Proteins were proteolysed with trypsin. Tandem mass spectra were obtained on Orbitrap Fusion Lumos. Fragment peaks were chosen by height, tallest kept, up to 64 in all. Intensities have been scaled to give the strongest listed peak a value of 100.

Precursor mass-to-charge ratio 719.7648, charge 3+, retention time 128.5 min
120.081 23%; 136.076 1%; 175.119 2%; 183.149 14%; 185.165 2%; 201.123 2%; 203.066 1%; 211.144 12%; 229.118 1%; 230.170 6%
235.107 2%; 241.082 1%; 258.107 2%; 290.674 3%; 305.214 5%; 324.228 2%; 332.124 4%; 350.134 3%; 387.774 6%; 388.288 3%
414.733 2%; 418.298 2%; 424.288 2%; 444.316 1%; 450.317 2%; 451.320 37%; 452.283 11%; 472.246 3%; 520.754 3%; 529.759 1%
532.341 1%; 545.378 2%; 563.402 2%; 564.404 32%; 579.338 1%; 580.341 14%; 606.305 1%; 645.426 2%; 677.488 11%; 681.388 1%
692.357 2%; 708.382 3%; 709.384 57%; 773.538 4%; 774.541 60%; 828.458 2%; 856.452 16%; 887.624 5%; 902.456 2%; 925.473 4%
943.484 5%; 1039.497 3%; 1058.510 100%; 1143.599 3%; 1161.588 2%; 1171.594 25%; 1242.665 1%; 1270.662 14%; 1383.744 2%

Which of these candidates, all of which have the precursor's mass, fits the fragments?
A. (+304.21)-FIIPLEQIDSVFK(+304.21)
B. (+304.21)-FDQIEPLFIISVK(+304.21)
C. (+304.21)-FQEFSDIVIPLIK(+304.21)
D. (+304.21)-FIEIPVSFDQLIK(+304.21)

C

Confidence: 0.99
Assigned peaks:
1058.510 b6
774.541 y4
709.384 b3
451.320 y1
564.404 y2
1171.594 b7
120.081 imm. F
856.452 b4
580.341 b2
1270.662 b8
183.149 int IP-CO
211.144 int IP
677.488 y3
452.283 b1
387.774 y4++
887.624 y5
943.484 b5
305.214 intact tag
925.473 b5-H2O
332.124 int FSD-H2O
1143.599 a7
350.134 int FSD
201.123 int DI-CO
324.228 int IPL
235.107 int FS
1383.744 b9
828.458 a4
424.288 a1
692.357 b3-NH3
258.107 int QE
681.388 a3
229.118 int DI
444.316 y5++
1242.665 a8
203.066 int SD